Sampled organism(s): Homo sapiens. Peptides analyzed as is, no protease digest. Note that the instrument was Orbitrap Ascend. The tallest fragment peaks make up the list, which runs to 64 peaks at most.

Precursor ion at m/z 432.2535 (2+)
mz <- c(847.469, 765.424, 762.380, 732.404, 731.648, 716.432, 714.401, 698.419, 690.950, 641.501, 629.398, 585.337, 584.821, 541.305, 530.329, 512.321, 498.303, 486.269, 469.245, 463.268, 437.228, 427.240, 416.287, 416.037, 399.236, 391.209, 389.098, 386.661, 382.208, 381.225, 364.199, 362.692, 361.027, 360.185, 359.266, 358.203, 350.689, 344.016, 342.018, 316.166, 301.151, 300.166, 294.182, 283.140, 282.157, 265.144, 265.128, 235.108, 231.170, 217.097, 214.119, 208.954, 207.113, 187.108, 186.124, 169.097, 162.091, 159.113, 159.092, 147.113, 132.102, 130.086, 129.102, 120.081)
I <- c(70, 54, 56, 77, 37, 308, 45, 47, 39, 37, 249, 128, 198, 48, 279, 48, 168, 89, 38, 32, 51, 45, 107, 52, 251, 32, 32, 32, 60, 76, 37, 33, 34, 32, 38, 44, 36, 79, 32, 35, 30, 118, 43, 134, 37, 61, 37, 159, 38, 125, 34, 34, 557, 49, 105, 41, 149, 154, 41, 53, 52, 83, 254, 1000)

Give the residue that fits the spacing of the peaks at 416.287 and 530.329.
The observed gap, 114.042, agrees with the residue mass of asparagine (N), 114.043.

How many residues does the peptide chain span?
Residue count: 8.

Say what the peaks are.
imm(F)	120.081
y1	132.102
int. SV-CO	159.113
int. SV-H2O	169.097
int. GK	186.124
int. SV	187.108
a2	207.113
int. VN	214.119
b2-H2O	217.097
y2	231.170
b2	235.108
int. SVN-H2O	283.140
int. NGK	300.166
int. SVN	301.151
b3-H2O	316.166
y3	359.266
int. VNGK	399.236
y4	416.287
y5	530.329
y6	629.398
y7-H2O	698.419
y7	716.432
b7	732.404

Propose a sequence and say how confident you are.
FSVNGKVL
Confidence: very strong, 99%

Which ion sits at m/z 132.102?
The ion y1 gives the peak at m/z 132.102; it corresponds to the last residue (L), charge 1+.

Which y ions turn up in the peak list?
y1, y2, y3, y4, y5, y6 and y7.

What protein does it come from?
BOS complex subunit NOMO1 (NOMO1, Q15155), residues 129 to 136 (not unique: other genes encoding it, 2).